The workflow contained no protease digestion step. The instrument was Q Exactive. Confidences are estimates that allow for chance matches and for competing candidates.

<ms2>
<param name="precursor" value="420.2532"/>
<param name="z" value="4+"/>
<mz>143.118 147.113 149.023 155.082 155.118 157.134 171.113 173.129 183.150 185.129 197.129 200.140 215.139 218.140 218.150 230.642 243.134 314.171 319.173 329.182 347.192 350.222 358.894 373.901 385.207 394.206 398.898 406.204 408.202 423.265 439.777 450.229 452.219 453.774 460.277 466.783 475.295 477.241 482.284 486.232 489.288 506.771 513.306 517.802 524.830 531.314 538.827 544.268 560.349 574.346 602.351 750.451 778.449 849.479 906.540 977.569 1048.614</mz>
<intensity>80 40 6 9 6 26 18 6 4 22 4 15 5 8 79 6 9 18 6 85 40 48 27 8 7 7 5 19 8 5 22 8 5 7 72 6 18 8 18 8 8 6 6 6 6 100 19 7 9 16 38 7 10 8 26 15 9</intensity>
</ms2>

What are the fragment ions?
147.113  y1 +K
218.150  y2 +A
347.192  y3 +E
460.277  y4 +L
230.642  y4++
531.314  y5 +A
602.351  y6 +A
171.113  b2 +AV
482.284  b9++
538.827  b10++ +I
574.346  b11++ +A
200.140  y2-H2O
329.182  y3-H2O
513.306  y5-H2O
143.118  a2
157.134  int. IA-CO
185.129  int. IA
215.139  int. LE-CO
243.134  int. LE
314.171  int. ALE
385.207  int. AALE

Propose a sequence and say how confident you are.
AVKSKYKASIAALEAK (secure)

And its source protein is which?
Myosin-9 (Myh9, Q8VDD5, Mus musculus), residues 1800 to 1815.